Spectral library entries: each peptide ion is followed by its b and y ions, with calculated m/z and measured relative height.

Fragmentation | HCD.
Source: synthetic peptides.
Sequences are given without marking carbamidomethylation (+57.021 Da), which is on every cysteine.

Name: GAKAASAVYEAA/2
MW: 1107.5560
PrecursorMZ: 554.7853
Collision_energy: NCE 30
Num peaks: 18
129.066 2 b2
161.092 40 y2
257.161 2 b3
290.135 5 y3
328.198 4 b4
328.690 6 b8++
399.235 13 b5
410.222 15 b9++
453.198 6 y4
474.743 8 b10++
486.267 5 b6
510.261 2 b11++
552.266 1 y5
557.304 22 b7
656.373 100 b8
819.436 38 b9
948.479 28 b10
1019.516 1 b11

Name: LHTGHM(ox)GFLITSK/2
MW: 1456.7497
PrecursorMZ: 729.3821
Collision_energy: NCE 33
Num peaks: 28
147.113 19 y1
234.145 32 y2
251.150 100 b2
335.193 53 y3
352.198 19 b3
375.671 2 b7++
409.219 4 b4
448.277 12 y4
449.205 20 b8++
505.747 19 b9++
525.276 5 y9++
546.278 6 b5
553.787 4 y10++
561.361 6 y5
562.289 6 b10++
604.311 16 y11++
612.813 4 b11++
672.840 23 y12++
693.314 5 b6
765.451 13 y7
897.404 10 b8
912.486 6 y8
1010.488 16 b9
1049.545 5 y9
1106.566 12 y10
1123.572 12 b10
1207.614 24 y11
1224.619 2 b11

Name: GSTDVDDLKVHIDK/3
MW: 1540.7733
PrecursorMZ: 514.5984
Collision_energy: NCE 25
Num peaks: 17
145.061 14 b2
147.113 7 y1
262.140 6 y2
361.135 2 b4
375.224 2 y3
426.769 29 y7++
484.282 10 y8++
512.283 6 y4
541.796 26 y9++
591.330 46 y10++
611.351 9 y5
640.828 2 b12++
648.843 70 y11++
699.367 100 y12++
739.446 2 y6
852.530 2 y7
1082.584 2 y9

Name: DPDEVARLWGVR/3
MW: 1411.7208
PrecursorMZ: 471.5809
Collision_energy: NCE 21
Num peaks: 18
213.087 12 b2
328.114 10 b3
331.209 9 y3
392.185 5 b7++
393.740 6 y6++
429.259 40 y7++
448.727 2 b8++
457.157 10 b4
478.793 39 y8++
517.288 5 y4
541.767 2 b9++
543.314 32 y9++
556.225 4 b5
600.828 100 y10++
627.262 1 b6
630.372 3 y5
649.354 6 y11++
896.447 2 b8

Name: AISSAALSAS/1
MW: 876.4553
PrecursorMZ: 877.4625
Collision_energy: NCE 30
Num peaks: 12
177.087 3 y2
185.128 17 b2
264.119 5 y3
272.160 20 b3
359.193 11 b4
377.203 2 y4
430.230 61 b5
448.240 4 y5
501.267 100 b6
519.277 2 y6
614.351 19 b7
701.383 9 b8

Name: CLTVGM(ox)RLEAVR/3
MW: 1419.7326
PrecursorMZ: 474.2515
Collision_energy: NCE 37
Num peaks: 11
175.119 100 y1
274.122 30 b2
274.187 4 y2
345.224 43 y3
372.230 17 y6++
375.170 17 b3
474.267 78 y4
523.792 17 y9++
574.316 48 y10++
587.351 35 y5
630.858 4 y11++

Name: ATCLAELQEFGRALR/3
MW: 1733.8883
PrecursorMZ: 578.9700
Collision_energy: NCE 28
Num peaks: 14
173.092 10 b2
175.119 3 y1
333.123 9 b3
360.219 1 y6++
424.741 2 y7++
446.207 3 b4
488.770 7 y8++
517.244 1 b5
545.312 16 y9++
609.833 30 y10++
645.352 100 y11++
701.894 61 y12++
781.909 65 y13++
832.433 3 y14++